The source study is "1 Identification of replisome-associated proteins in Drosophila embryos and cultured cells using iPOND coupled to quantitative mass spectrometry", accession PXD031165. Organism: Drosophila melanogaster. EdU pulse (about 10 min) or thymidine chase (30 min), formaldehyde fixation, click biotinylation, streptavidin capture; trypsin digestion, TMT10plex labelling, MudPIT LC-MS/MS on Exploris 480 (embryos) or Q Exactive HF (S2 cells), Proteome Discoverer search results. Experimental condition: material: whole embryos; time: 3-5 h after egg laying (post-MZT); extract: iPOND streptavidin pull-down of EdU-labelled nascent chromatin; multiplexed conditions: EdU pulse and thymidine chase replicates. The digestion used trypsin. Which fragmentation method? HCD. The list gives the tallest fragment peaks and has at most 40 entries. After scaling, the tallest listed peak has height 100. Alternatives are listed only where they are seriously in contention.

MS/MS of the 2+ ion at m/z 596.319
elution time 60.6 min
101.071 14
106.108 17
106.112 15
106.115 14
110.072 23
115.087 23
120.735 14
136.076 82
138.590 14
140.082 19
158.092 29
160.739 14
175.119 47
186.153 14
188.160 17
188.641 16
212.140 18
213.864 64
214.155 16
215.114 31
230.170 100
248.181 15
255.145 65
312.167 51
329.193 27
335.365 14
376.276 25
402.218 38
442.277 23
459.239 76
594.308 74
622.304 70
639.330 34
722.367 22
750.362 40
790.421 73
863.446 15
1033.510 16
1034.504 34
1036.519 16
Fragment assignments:
- 101.07: imm. Q
- 136.08: imm. Y
- 158.09: y1-NH3
- 175.12: y1
- 230.17: intact tag
- 255.15: y2-NH3
- 312.17: y3-NH3
- 329.19: y3
- 402.22: b2
- 442.28: y4
- 459.24: b3
- 594.31: a4
- 622.30: b4
- 722.37: a5
- 750.36: b5
- 790.42: y7
- 863.45: b6
Best match: [+229.1629]-GDGYQLGPR - very strong
PTMs: a TMT 6/10/11-plex tag on the N-terminus | Chemical formula: C49[13C]4H83N14[15N]O16 | Theoretical neutral mass: 1190.6247 Da | Bond coverage: 6 of 8 | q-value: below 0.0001 | Protein: LD42035p (Dmel\CG5126, Q9VPY7) | Position in protein: 147-155 | Organism: Drosophila melanogaster | Neutral mass: 1190.623 Da